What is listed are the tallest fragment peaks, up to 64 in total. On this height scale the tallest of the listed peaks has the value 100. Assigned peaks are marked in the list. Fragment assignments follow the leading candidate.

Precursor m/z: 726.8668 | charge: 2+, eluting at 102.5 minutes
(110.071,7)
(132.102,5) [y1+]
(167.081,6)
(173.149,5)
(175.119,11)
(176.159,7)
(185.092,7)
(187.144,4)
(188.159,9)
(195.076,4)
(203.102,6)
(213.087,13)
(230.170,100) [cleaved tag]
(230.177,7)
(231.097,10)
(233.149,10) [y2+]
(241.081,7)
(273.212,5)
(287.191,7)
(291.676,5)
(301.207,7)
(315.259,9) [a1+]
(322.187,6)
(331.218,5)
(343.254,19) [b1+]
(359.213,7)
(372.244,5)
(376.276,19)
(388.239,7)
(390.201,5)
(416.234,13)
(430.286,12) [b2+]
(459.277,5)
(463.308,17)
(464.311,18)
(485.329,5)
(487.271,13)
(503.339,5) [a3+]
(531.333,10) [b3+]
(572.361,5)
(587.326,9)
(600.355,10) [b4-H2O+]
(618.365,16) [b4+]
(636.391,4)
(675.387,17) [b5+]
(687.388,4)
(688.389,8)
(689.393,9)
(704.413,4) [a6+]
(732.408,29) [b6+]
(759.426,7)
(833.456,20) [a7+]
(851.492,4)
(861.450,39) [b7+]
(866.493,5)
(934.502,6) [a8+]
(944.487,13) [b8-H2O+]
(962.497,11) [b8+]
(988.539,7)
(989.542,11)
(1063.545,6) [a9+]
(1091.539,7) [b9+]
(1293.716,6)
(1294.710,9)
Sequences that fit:
1. [TMT6plex]-ISTSGGETEETL	99%
Mods: a TMT 6/10/11-plex tag on the N-terminus; Molecular formula: C57[13C]4H102N13[15N]O26; Monoisotopic mass: 1451.7194 Da; Intensity explained: 51%; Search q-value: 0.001; Precursor neutral mass: 1451.719 Da; Termini: one end was not made by the enzyme; Residues the ladder does not order: none

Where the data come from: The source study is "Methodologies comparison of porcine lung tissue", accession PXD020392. The sample material stems from Sus scrofa domesticus. Lung proteins extracted by boiling in SDS/NP-40 lysis buffer, BCA and in-gel quantitation, TMT 11-plex labelling, peptide fractionation, Orbitrap LC-MS with MS2, SPS-MS3 or RTS-MS3 acquisition. Conditions of this sample: material: lung tissue; tmt mix: control and hydrogen sulfide inhalation lung samples; fraction: fraction 4. Cleavage enzyme: trypsin. Spectra were acquired by HCD fragmentation; the instrument was Orbitrap Fusion Lumos.